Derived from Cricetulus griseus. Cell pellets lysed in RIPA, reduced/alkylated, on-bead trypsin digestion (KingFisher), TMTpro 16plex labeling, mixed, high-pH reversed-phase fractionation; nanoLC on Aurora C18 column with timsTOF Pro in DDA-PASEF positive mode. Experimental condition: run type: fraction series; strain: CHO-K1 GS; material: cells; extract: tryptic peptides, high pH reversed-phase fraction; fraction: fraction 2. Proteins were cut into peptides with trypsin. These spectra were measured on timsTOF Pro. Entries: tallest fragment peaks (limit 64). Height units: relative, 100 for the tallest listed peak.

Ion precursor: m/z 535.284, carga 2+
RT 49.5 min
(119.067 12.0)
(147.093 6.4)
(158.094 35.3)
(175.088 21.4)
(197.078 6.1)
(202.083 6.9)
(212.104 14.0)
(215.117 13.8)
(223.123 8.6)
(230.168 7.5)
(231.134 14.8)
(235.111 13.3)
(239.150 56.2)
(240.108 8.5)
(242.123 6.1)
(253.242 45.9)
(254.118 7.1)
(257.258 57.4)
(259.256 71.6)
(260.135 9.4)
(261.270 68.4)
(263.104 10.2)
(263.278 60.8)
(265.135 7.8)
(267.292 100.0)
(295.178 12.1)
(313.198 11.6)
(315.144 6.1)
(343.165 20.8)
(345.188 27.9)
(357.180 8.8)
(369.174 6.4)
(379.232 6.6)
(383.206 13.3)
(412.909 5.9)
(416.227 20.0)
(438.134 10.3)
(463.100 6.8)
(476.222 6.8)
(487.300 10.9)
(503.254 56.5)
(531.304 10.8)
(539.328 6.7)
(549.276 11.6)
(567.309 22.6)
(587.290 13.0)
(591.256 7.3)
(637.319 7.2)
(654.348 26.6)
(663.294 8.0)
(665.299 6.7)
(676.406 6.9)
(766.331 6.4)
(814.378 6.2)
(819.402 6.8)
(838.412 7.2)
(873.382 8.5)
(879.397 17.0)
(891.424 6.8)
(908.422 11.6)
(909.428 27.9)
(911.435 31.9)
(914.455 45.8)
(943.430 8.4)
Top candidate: [TMTpro]-FDSPSGR
Certainty: 85%
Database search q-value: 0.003
Marked peaks: y5+ (503.254); y1-NH3+ (158.094); b3+ (654.348); b2+ (567.309); y4+ (416.227); y2-NH3+ (215.117); b5+ (838.412)